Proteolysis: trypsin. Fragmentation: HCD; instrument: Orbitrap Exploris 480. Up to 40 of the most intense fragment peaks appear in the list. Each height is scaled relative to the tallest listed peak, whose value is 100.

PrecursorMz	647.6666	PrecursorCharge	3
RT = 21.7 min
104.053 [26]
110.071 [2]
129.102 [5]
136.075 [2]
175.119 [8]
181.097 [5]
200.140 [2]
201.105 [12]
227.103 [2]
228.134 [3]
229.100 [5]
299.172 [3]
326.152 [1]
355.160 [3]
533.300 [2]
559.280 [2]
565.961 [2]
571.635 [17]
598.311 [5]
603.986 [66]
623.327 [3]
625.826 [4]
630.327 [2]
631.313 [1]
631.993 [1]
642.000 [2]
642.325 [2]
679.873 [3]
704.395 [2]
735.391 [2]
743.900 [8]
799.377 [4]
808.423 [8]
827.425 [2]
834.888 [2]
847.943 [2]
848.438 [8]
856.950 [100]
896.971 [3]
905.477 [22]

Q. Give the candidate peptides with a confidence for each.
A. MPPEQLKFHEELMRR
ID confidence: 0.99

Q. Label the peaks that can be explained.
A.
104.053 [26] immonium M
110.071 [2] immonium H
129.102 [5] unassigned
136.075 [2] unassigned
175.119 [8] y1
181.097 [5] unassigned
200.140 [2] unassigned
201.105 [12] a2
227.103 [2] int(PE)
228.134 [3] unassigned
229.100 [5] b2
299.172 [3] unassigned
326.152 [1] b3
355.160 [3] int(PEQ)
533.300 [2] unassigned
559.280 [2] y8++
565.961 [2] unassigned
571.635 [17] y13+++
598.311 [5] unassigned
603.986 [66] y14+++
623.327 [3] y9++
625.826 [4] unassigned
630.327 [2] unassigned
631.313 [1] unassigned
631.993 [1] unassigned
642.000 [2] unassigned
642.325 [2] unassigned
679.873 [3] y10++
704.395 [2] y5
735.391 [2] y11-NH3++
743.900 [8] y11++
799.377 [4] unassigned
808.423 [8] y12++
827.425 [2] unassigned
834.888 [2] unassigned
847.943 [2] y13-H2O++
848.438 [8] y13-NH3++
856.950 [100] y13++
896.971 [3] y14-NH3++
905.477 [22] y14++